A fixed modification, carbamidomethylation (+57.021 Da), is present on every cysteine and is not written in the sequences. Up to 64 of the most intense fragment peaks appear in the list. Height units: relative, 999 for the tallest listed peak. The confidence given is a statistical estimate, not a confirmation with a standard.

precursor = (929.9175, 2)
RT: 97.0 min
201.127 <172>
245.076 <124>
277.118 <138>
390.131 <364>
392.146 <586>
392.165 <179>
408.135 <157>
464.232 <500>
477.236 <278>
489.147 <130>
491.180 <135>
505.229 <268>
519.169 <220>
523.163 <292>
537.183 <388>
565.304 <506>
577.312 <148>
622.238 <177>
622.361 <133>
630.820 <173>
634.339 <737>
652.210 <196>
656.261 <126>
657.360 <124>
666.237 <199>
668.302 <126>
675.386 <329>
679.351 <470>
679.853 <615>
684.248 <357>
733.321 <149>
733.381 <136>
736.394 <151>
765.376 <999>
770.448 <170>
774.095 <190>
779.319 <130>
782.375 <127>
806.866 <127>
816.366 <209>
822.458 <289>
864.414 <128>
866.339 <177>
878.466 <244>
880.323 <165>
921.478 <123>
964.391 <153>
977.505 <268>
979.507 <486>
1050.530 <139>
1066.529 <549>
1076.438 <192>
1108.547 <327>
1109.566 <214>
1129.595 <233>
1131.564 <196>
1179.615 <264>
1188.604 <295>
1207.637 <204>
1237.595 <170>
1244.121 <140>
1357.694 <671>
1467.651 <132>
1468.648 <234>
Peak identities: y(3) at 464.232 | y(4) at 577.312 | y(5) at 634.339 | y(6) at 765.376 | y(7) at 878.466 | y(8) at 979.507 | y(9) at 1108.547 | y(10) at 1237.595 | y(12) at 1467.651 | b(5) at 622.238 | b(7) at 880.323 | y(11)-NH3^2+ at 668.302 | y(13)-H2O^2+ at 806.866 | b(9)-H2O at 1076.438 | a(2) at 201.127 | DDEE internal at 489.147 | YDDE internal at 523.163 | y(12) iso1 at 1468.648
Match: DLYDDEETIMGLWMK (near certain)
Modifications: none
Error: +2.1 ppm
Explained intensity: 32%
Bonds covered: 9 of 14
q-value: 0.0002
Residues the ladder does not order: D1-Y3, W13-K15

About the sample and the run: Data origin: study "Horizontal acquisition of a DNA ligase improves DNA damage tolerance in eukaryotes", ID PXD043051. The analysed material came from Adineta vaga. Sample details: material: whole animal soluble protein extract. The enzyme used for digestion was trypsin. The measurements were made on timsTOF Pro.